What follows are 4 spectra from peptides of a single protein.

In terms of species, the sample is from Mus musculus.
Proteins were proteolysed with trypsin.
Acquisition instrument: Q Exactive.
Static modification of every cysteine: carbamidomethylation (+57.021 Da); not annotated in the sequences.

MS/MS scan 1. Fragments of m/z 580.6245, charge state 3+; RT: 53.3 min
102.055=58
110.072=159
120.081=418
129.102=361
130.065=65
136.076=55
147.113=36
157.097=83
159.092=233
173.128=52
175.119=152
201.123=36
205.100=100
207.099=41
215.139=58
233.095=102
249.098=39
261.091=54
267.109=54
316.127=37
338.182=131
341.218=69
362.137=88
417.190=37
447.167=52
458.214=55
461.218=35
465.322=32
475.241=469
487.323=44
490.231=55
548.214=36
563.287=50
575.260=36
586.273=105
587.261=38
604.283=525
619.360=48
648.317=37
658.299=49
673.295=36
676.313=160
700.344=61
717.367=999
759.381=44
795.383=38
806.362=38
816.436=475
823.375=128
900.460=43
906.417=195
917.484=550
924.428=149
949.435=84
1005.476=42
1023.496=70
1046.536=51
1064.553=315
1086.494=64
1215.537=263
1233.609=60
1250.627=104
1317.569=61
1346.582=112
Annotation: immonium E (102.055) | immonium H (110.072) | immonium F (120.081) | immonium Y (136.076) | immonium W (159.092) | internal TV-CO (173.128) | y1+ (175.119) | internal TV (201.123) | internal TM-CO (205.100) | internal TM (233.095) | internal EH-H2O (249.098) | internal ME (261.091) | internal EH (267.109) | internal EW (316.127) | y2+ (338.182) | internal TME (362.137) | internal MEW (447.167) | y3-NH3+ (458.214) | y3+ (475.241) | b4+ (490.231) | internal TMEW (548.214) | y4-H2O+ (586.273) | y4-NH3+ (587.261) | y4+ (604.283) | a5+ (648.317) | b5-H2O+ (658.299) | b5+ (676.313) | y5-NH3+ (700.344) | y5+ (717.367) | a6+ (795.383) | y6+ (816.436) | b6+ (823.375) | y7-NH3+ (900.460) | b7-H2O+ (906.417) | y7+ (917.484) | b7+ (924.428) | b8-H2O+ (1005.476) | b8+ (1023.496) | y8-H2O+ (1046.536) | y8+ (1064.553) | y9-NH3+ (1233.609) | y9+ (1250.627)
Shortlist:
  KTMEWFTVLEHYR, 99%
Another precursor seems to contribute: TREGNDLYHEMIESGVINLK (4+), giving y1+ (147.113) | y4+ (487.323) | b6+ (673.295) | b8+ (949.435) | b9+ (1086.494) | b10+ (1215.537) | b11+ (1346.582)

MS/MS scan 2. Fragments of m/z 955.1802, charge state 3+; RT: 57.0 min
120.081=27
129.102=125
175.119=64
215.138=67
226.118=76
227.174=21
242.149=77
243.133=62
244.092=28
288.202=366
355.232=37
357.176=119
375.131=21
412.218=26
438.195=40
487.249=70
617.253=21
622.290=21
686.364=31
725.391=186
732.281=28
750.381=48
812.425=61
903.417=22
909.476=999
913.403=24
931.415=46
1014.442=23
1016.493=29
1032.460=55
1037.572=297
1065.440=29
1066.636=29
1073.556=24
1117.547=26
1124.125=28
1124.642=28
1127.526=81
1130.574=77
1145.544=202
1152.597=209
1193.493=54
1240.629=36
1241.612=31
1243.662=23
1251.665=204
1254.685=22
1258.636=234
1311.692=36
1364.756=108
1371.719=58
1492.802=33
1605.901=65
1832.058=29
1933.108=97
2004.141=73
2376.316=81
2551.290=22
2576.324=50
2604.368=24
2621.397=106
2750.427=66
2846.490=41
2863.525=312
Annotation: y1+ (175.119) | a2+ (215.138) | internal PQ (226.118) | internal LI (227.174) | internal LQ (242.149) | b2+ (243.133) | internal EN (244.092) | y2+ (288.202) | internal ILQ (355.232) | b3+ (357.176) | internal ENM (375.131) | internal PPQD (438.195) | b5+ (617.253) | b12++ (686.364) | y6+ (725.391) | b6+ (732.281) | b13++ (750.381) | y7+ (812.425) | a8+ (903.417) | y8+ (909.476) | b8-H2O+ (913.403) | b8+ (931.415) | b9-H2O+ (1014.442) | b9+ (1032.460) | y9+ (1037.572) | y19++ (1066.636) | a10+ (1117.547) | y20++ (1124.125) | b10-H2O+ (1127.526) | b10+ (1145.544) | y10+ (1152.597) | b11-H2O+ (1240.629) | b11-NH3+ (1241.612) | y11+ (1251.665) | b11+ (1258.636) | y12+ (1364.756) | b12+ (1371.719) | y13+ (1492.802) | y14+ (1605.901) | y16+ (1832.058) | y17+ (1933.108) | y18+ (2004.141) | y21+ (2376.316) | b23+ (2576.324) | y23-NH3+ (2604.368) | y23+ (2621.397) | y24+ (2750.427) | parent+ (2863.525)
Shortlist:
  IENMEDKATLILQIVDKPSPPQDIR, 99%

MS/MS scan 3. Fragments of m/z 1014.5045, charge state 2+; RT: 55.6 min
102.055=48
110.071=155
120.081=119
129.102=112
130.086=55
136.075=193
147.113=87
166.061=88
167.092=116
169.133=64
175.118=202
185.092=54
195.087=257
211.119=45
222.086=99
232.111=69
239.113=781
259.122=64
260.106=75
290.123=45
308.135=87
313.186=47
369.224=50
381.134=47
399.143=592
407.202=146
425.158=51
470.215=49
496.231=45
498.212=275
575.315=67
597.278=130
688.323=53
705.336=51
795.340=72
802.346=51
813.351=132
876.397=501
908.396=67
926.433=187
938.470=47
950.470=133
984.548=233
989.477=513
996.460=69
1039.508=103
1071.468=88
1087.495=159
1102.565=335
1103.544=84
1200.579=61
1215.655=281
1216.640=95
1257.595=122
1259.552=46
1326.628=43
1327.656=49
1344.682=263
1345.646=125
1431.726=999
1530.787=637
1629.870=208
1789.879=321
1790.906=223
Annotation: immonium E (102.055) | immonium H (110.071) | immonium F (120.081) | immonium Y (136.075) | y1+ (175.118) | a2+ (211.119) | internal CV-CO (232.111) | b2+ (239.113) | internal CV (260.106) | b3-H2O+ (381.134) | b3+ (399.143) | a4+ (470.215) | internal HCVV (496.231) | b4+ (498.212) | b5+ (597.278) | y5+ (705.336) | b7-H2O+ (795.340) | y6-NH3+ (802.346) | b7+ (813.351) | y7+ (876.397) | b8+ (926.433) | y8+ (989.477) | b9+ (1039.508) | y9+ (1102.565) | y10+ (1215.655) | y11-NH3+ (1327.656) | y11+ (1344.682) | y12+ (1431.726) | y13+ (1530.787) | y14+ (1629.870) | y15+ (1789.879)
Shortlist:
  THCVVSELIIGNGYYFR, 99%

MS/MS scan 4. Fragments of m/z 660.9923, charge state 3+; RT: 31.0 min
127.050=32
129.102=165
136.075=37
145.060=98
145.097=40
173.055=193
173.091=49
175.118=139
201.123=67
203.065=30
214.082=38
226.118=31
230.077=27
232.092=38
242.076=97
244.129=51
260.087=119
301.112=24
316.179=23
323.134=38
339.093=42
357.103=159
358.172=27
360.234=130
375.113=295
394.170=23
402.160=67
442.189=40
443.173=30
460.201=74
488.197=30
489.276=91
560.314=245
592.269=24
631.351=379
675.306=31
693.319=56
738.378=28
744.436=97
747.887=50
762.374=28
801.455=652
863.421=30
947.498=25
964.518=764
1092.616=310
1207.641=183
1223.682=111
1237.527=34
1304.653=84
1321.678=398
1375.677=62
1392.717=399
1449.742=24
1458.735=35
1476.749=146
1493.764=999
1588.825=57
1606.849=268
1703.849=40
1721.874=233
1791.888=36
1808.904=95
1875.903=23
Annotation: immonium Y (136.075) | a2+ (145.060) | internal TA-CO (145.097) | b2+ (173.055) | internal TA (173.091) | y1+ (175.118) | internal SD (203.065) | internal ND (230.077) | a3+ (232.092) | b3-H2O+ (242.076) | internal DK (244.129) | b3+ (260.087) | internal AND (301.112) | y6++ (316.179) | b4-H2O+ (357.103) | internal NDK (358.172) | y3+ (360.234) | b4+ (375.113) | internal TAND (402.160) | a5+ (460.201) | b5+ (488.197) | y4+ (489.276) | y5+ (560.314) | y6+ (631.351) | y14-H2O++ (738.378) | y7+ (744.436) | y8+ (801.455) | y9-NH3+ (947.498) | y9+ (964.518) | y10+ (1092.616) | y11+ (1207.641) | b12+ (1237.527) | y12-NH3+ (1304.653) | y12+ (1321.678) | y13+ (1392.717) | y14-NH3+ (1476.749) | y14+ (1493.764) | y15-H2O+ (1588.825) | y15+ (1606.849) | y16+ (1721.874) | y17-NH3+ (1791.888) | y17+ (1808.904)
Shortlist:
  DGSDITANDKYGLAAEGKR, 99%

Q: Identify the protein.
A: Myosin-binding protein C, cardiac-type (Mybpc3, O70468).

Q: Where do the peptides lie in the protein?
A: DGSDITANDKYGLAAEGKR (45-63), IENMEDKATLILQIVDKPSPPQDIR (1045-1069), KTMEWFTVLEHYR (1104-1116), THCVVSELIIGNGYYFR (1118-1134).

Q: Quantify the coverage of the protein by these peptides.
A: The protein has 1270 residues and they cover 74 of them (6%).